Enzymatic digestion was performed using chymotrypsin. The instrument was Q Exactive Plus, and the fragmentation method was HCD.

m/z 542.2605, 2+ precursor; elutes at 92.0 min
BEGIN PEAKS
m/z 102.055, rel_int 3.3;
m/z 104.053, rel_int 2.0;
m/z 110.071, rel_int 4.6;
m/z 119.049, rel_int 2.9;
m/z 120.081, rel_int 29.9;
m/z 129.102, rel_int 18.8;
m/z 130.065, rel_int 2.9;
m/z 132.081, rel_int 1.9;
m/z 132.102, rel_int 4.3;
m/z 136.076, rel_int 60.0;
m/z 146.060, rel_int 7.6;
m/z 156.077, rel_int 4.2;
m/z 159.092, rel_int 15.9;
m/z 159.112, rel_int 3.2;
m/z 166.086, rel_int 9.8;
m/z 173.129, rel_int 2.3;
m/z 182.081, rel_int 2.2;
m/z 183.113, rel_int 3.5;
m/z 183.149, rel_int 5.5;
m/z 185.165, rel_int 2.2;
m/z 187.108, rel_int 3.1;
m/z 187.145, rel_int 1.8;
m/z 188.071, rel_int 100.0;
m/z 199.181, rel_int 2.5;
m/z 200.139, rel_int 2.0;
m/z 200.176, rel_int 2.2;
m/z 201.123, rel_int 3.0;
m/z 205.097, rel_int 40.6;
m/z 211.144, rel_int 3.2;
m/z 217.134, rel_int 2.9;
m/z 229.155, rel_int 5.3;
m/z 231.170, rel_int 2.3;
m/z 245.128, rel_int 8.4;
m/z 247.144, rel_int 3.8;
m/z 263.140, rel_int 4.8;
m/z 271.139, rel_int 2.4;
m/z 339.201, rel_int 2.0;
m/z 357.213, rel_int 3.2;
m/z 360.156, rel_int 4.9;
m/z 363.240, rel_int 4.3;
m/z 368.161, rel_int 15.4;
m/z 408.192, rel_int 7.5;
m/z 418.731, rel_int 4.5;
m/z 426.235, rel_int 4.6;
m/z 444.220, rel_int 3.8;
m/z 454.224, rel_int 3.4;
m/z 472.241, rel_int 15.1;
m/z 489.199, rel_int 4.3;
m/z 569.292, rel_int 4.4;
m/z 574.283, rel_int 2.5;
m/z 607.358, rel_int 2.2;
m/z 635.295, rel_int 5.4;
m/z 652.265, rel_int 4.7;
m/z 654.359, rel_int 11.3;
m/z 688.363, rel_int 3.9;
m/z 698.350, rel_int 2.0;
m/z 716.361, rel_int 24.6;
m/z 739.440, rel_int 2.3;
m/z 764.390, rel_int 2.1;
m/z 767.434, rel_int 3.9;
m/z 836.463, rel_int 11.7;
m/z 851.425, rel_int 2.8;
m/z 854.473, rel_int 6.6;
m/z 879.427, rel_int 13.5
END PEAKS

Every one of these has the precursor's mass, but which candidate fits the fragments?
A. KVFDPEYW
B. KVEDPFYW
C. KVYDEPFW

B, namely KVEDPFYW. Per candidate, the matched b and y ions number 4 for A, 7 for B and 3 for C.

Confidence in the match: almost certain
Assignments: {"imm(E)": 102.06, "imm(F)": 120.08, "imm(Y)": 136.08, "imm(W)": 159.09, "a(2)": 200.18, "y(1)": 205.10, "b(2)-NH3": 211.14, "internal-PF-CO": 217.13, "internal-PF": 245.13, "b(3)-H2O": 339.20, "b(3)": 357.21, "internal-DPF": 360.16, "y(2)": 368.16, "internal-PFY": 408.19, "b(4)": 472.24, "internal-EDPF": 489.20, "b(5)": 569.29, "a(6)": 688.36, "b(6)-H2O": 698.35, "b(6)": 716.36, "a(7)": 851.43, "b(7)": 879.43}